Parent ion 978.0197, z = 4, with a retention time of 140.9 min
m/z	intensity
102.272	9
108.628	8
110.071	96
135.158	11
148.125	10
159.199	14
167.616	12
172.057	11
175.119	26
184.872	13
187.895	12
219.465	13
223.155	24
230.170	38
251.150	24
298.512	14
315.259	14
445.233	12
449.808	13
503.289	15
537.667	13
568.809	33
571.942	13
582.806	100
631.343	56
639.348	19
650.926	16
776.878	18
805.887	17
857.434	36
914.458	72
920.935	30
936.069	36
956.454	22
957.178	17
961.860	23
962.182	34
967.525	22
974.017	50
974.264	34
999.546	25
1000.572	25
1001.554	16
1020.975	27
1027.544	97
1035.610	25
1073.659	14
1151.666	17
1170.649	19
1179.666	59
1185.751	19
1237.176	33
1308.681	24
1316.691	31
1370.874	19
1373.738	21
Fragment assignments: imm H (110.071), y_1 (175.119), internal-IH-CO (223.155), cleaved tag (230.170), internal-IH (251.150), a_1 (315.259), b_2 (503.289), b_8^2 (582.806), b_3 (631.343), b_9^2 (639.348), b_11^2 (776.878), b_5 (857.434), b_6 (914.458), a_7 (999.546), b_7 (1027.544), y_17^2 (1035.610), y_20-NH3^2 (1170.649), y_8 (1185.751), y_22^2 (1316.691)
Assignment: (tmt)-LC(cam)QPEGIHIC(cam)DGTEAENTATLALLEK(tmt)QGLIR
How sure: 0.90
Mods: a TMT 6/10/11-plex tag on the N-terminus, carbamidomethylation on C2, carbamidomethylation on C10 and a TMT 6/10/11-plex tag on K26; Formula: C162[13C]8H284N44[15N]2O54S2; Precursor mass error: -1.1 ppm; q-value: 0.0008; Protein: phosphoenolpyruvate carboxykinase (GTP) (PCK2, A0ABI7ZXR9); Species: Felis catus; Measured neutral mass: 3908.050 Da

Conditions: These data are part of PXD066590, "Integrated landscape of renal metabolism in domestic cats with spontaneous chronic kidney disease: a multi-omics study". Organism(s): Felis catus. Sample conditions: material: kidney medulla. The protease here was trypsin. Instrument used: Orbitrap Fusion Lumos.